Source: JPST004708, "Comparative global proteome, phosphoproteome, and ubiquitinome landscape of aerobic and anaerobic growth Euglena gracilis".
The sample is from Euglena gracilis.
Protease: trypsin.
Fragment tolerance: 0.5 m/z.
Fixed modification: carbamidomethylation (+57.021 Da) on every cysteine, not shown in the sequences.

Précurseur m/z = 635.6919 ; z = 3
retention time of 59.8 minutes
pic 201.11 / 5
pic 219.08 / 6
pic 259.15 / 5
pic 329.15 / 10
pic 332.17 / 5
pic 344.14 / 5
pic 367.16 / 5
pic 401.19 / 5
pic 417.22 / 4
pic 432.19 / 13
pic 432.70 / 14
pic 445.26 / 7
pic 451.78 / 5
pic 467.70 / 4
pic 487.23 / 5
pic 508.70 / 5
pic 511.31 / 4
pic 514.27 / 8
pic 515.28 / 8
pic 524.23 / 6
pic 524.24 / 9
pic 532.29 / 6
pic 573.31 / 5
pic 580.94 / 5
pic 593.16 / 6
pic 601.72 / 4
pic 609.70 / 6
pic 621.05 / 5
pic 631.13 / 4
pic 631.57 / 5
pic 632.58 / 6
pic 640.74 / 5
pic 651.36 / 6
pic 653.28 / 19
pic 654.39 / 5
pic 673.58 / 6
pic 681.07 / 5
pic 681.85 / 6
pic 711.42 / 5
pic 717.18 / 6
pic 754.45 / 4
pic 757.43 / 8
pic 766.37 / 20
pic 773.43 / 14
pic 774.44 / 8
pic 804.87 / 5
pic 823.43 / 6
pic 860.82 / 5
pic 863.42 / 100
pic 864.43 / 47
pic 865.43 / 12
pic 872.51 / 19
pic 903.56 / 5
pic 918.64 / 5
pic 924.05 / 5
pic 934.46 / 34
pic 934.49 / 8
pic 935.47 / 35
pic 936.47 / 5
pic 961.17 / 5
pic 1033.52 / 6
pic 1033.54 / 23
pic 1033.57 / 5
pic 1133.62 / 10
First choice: FALISLQVVAPLEYWR
Reliability: very high, 99%
Modifications: none
Chemical formula: C93H141N21O22
Error: -1.1 ppm
Intensity explained: 55%
Bond coverage: 11 of 15
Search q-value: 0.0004
Observed mass: 1904.054 Da
Ion assignments: b2-H2O 201.11; b2 219.08; b3 332.17; y2-NH3 344.14; y6++ 432.70; b4 445.26; y7++ 467.70; b5-H2O 514.27; y3 524.24; b5 532.29; y4 653.28; y4 iso1 654.39; y5 766.37; b7 773.43; b7 iso1 774.44; y6 863.42; y6 iso1 864.43; b8 872.51; y7 934.46; y8 1033.54